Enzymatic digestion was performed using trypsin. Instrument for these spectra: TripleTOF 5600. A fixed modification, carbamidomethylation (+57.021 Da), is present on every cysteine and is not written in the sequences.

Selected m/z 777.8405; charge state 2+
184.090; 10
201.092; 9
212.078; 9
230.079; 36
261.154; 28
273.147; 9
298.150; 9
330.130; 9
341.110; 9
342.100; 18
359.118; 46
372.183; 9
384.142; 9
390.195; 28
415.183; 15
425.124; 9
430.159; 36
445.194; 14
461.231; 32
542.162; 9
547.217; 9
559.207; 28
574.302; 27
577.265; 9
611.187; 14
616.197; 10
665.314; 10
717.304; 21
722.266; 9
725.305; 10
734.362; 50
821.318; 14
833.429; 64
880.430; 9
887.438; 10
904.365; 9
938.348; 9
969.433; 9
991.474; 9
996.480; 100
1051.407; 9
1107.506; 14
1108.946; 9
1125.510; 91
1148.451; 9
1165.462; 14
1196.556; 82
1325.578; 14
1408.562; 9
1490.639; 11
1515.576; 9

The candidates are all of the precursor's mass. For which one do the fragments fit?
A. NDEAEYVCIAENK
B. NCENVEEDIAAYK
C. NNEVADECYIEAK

A
The counts of b and y ions that match are 17 for A, 1 for B and 1 for C.

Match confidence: confident, 99%
Ions assigned: 230.079 b2+, 261.154 y2+, 330.130 internal EAE, 341.110 b3-H2O+, 342.100 b3-NH3+, 359.118 b3+, 372.183 y3-H2O+, 390.195 y3+, 430.159 b4+, 461.231 y4+, 559.207 b5+, 722.266 b6+, 734.362 y6+, 821.318 b7+, 833.429 y7+, 996.480 y8+, 1107.506 y9-H2O+, 1125.510 y9+, 1148.451 b10-NH3+, 1165.462 b10+, 1196.556 y10+, 1325.578 y11+, 1408.562 b12+